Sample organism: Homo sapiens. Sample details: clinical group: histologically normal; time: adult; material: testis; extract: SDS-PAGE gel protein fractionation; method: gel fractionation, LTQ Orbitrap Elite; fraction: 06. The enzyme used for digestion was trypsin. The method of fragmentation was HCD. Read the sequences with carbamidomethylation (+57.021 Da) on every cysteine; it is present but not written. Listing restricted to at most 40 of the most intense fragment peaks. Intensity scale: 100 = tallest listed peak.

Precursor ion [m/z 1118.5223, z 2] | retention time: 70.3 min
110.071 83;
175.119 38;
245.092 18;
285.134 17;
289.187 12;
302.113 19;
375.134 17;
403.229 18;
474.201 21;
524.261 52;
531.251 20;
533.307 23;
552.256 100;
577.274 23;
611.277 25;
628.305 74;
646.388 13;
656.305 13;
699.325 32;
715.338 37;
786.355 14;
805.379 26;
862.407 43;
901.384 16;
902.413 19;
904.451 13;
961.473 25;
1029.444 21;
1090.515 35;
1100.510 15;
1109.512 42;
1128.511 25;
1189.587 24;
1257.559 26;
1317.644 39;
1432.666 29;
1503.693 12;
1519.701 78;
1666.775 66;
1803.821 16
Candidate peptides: {"[Acetyl]-YGGLHFSDQVEVFSPPGSDR": 0.99}
Modified residues: acetylation on the N-terminus
Formula: C100H142N26O33
Calculated monoisotopic mass: 2235.0233 Da
Mass error: +3.0 ppm
Bonds covered: 13 of 19
From protein: Collagen alpha-2(VI) chain (COL6A2, P12110)
Position in protein: 96-115
Taxon: Homo sapiens
Neutral mass: 2235.030 Da
Residues whose order the peaks leave open: Y1-L4, P16-D19
Fragment ions: 110.071 H immonium, 175.119 y(1), 245.092 b(2)-H2O, 285.134 int(HF), 302.113 b(3)-H2O, 531.251 y(5), 552.256 b(5)-H2O, 611.277 y(6)-NH3, 628.305 y(6), 699.325 b(6)-H2O, 715.338 y(7), 786.355 b(7)-H2O, 862.407 y(8), 901.384 b(8)-H2O, 902.413 y(16)++, 961.473 y(9), 1029.444 b(9)-H2O, 1090.515 y(10), 1109.512 prec-H2O++, 1128.511 b(10)-H2O, 1189.587 y(11), 1257.559 b(11)-H2O, 1317.644 y(12), 1432.666 y(13), 1503.693 b(13)-H2O, 1519.701 y(14), 1666.775 y(15), 1803.821 y(16)